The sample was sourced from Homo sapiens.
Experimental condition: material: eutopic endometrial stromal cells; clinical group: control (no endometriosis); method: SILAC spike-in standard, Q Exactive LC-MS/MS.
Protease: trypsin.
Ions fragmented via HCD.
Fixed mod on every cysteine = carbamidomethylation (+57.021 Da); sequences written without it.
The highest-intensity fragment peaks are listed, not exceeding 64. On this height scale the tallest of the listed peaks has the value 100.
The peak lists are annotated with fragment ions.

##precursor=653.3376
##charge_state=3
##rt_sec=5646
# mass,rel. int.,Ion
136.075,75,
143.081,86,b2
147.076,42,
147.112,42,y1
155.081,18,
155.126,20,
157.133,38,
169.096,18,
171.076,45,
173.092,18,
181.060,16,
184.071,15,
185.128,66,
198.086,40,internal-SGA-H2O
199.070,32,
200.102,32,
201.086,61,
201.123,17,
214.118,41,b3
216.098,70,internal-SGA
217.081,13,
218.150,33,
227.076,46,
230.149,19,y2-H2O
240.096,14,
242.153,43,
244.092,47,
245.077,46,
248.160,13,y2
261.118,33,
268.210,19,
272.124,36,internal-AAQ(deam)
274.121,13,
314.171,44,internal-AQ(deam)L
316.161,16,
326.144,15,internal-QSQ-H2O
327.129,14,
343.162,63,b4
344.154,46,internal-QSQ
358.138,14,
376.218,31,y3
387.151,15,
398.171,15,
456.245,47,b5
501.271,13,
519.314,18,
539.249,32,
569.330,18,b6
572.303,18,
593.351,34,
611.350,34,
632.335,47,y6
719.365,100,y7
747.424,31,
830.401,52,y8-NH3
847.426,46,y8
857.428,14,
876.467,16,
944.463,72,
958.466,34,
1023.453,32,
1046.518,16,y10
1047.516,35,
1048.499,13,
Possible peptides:
1. AAAQ(deam)LLQSQAQQSGAQQTK (prob. 99%)
Elemental formula: C80H136N26O31; Theoretical neutral mass: 1956.9865 Da; Error: +2.3 ppm; Protein: Septin-11 (SEPTIN11, Q9NVA2); Position in protein: 400-418; Neutral mass: 1956.991 Da